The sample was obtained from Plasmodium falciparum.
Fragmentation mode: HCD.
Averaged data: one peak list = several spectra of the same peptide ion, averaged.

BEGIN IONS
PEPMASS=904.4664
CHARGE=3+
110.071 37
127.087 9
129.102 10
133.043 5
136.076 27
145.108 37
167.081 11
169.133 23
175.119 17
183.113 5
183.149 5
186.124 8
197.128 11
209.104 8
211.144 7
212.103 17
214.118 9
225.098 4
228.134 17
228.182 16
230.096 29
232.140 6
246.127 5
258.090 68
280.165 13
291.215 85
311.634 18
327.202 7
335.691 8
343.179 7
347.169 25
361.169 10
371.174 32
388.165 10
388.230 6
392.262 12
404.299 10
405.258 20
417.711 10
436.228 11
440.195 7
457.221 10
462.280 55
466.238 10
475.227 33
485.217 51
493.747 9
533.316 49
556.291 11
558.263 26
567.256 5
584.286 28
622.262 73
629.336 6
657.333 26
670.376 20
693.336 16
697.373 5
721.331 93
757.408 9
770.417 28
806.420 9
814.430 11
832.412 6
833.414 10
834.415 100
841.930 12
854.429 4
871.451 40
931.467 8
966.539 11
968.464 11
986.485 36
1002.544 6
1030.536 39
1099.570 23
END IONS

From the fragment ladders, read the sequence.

Precursor record: m/z 904.4664 | charge 3+ | neutral mass 2710.377 Da.

y series, read from the C-terminus, beginning at water plus a proton (19.018):
y1 291.215: +272.197 = K(+144.10)
y2 405.258: +114.043 = N
y3 462.280: +57.022 = G
y4 533.316: +71.036 = A
y5 670.376: +137.060 = H
y6 757.408: +87.032 = S
y7 814.430: +57.022 = G
y8 871.451: +57.021 = G
Gap between the last y ion and the whole peptide (MH+): 1839.93 = an unresolved gap

From a start of one proton (1.007), the b ions read from the N-terminal end:
b1 232.140: +231.133 = S with the terminal +144.10
b2 347.169: +115.029 = D
b3 475.227: +128.058 = Q
b4 622.262: +147.035 = M(+15.99)
b5 721.331: +99.069 = V
b6 834.415: +113.084 = L/I
b7 931.467: +97.052 = P
b8 1030.536: +99.069 = V

The complement of y 871.451 lies 810.40 from b 1030.536: an unresolved gap

Sequence with mass gaps: [iTRAQ4plex]-SDQM[Oxidation]VLPV<gap 810.40>GGSHAGNK[iTRAQ4plex]. L = Leu or Ile.

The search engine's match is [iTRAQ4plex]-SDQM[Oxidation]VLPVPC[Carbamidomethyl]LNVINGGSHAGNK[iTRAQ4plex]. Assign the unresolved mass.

Gap 810.40 -> PC[Carbamidomethyl]LNVIN (810.406)
The whole peptide comes to 2710.377 Da, against 2710.377 measured.

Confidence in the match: 99%
Ion assignments: y1+ = 291.215, y2+ = 405.258, y3+ = 462.280, y4+ = 533.316, y5+ = 670.376, y5++ = 335.691, y6+ = 757.408, y7+ = 814.430, y8+ = 871.451, y8++ = 436.228, b1+ = 232.140, b2+ = 347.169, b3+ = 475.227, b4+ = 622.262, b5+ = 721.331, b6+ = 834.415, b7+ = 931.467, b8+ = 1030.536, y2-NH3+ = 388.230, y8-NH3+ = 854.429, y9-NH3+ = 968.464, b3-H2O+ = 457.221, b4-CH4SO+ = 558.263, b5-CH4SO+ = 657.333, b6-CH4SO+ = 770.417, b8-CH4SO+ = 966.539, a5+ = 693.336, a6+ = 806.420, a8+ = 1002.544, internal PV-CO = 169.133, internal LP-CO = 183.149, internal NV-CO = 186.124, internal PV = 197.128, internal HA = 209.104, internal LP = 211.144, internal NV = 214.118, internal SH = 225.098, internal LN = 228.134, internal PC[Carbamidomethyl]-CO = 230.096, internal PC[Carbamidomethyl] = 258.090, internal LNV = 327.202, internal PC[Carbamidomethyl]L = 371.174, internal C[Carbamidomethyl]LN = 388.165, internal PC[Carbamidomethyl]LN = 485.217, internal PC[Carbamidomethyl]LNV = 584.286, internal PC[Carbamidomethyl]LNVI = 697.373, imm. H = 110.071, imm. C(cam) = 133.043, intact tag = 145.108